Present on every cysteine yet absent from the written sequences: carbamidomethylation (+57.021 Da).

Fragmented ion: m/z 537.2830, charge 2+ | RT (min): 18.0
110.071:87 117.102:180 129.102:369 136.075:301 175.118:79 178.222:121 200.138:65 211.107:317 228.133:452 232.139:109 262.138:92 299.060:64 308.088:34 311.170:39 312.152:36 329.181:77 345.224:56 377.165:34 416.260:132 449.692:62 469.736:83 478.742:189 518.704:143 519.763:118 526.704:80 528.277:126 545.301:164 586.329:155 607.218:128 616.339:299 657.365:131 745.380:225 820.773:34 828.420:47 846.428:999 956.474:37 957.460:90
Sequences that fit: {"VQTEAEALGR": 0.99}
Elemental formula: C44H76N14O17
Monoisotopic mass: 1072.5513 Da
Precursor error: +0.1 ppm
Explained intensity: 61%
Bond coverage: 8 of 9
Order taken from the database: V1-Q2
Peak annotations:
m/z 846.428: y_8
m/z 228.133: b_2
m/z 211.107: b_2-NH3
m/z 616.339: y_6
m/z 745.380: y_7
m/z 478.742: y_9-H2O++
m/z 545.301: y_5
m/z 416.260: y_4
m/z 528.277: precursor-H2O++
m/z 232.139: y_2
m/z 957.460: y_9-NH3
m/z 175.118: y_1
m/z 329.181: b_3
m/z 200.138: a_2
m/z 345.224: y_3
m/z 828.420: y_8-H2O
m/z 311.170: b_3-H2O
m/z 956.474: y_9-H2O
m/z 312.152: b_3-NH3

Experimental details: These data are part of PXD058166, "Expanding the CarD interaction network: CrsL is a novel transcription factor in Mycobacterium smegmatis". The sample analysed here came from Mycolicibacterium smegmatis. Sample conditions: material: cells; genotype: ApeB-FLAG; treatment: anhydrotetracycline induction; dose: 10 ng/mL anhydrotetracycline; time: stationary phase (24 h); medium: Middlebrook 7H9 with 0.2% glycerol and 0.05% Tween 80; extract: anti-FLAG immunoprecipitation eluate. Proteolytic enzyme: trypsin. Instrument: Orbitrap Fusion Lumos; fragmentation: HCD.